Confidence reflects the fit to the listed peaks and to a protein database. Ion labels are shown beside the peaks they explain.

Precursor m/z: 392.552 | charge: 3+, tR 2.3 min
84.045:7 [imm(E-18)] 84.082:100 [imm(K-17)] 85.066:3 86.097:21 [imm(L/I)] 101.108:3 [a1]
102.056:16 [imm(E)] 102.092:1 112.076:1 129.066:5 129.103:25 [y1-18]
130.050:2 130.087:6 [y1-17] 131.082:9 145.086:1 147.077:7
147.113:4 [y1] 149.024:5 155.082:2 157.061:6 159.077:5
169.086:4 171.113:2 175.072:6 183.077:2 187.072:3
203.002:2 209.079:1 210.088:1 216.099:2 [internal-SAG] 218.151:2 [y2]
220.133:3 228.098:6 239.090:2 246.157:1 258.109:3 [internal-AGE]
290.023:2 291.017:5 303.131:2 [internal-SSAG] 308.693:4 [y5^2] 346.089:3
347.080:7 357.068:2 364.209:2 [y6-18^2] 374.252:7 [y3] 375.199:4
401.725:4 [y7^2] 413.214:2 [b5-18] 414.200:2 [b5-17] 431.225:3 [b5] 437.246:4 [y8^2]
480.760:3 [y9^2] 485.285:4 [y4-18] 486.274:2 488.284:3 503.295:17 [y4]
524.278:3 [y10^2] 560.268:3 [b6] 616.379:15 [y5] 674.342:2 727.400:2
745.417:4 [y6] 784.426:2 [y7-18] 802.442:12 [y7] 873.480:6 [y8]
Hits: {"KSSAGELERAK": 0.99}
Mods: none; Theoretical neutral mass: 1174.6306 Da; Matched intensity: 71%; Bond coverage: 10 of 10; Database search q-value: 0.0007; Neutral mass: 1174.634 Da

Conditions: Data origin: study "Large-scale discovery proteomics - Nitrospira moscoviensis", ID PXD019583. Sample origin: Nitrospira moscoviensis. Peptides were generated by digestion with trypsin. Instrument used: Q Exactive.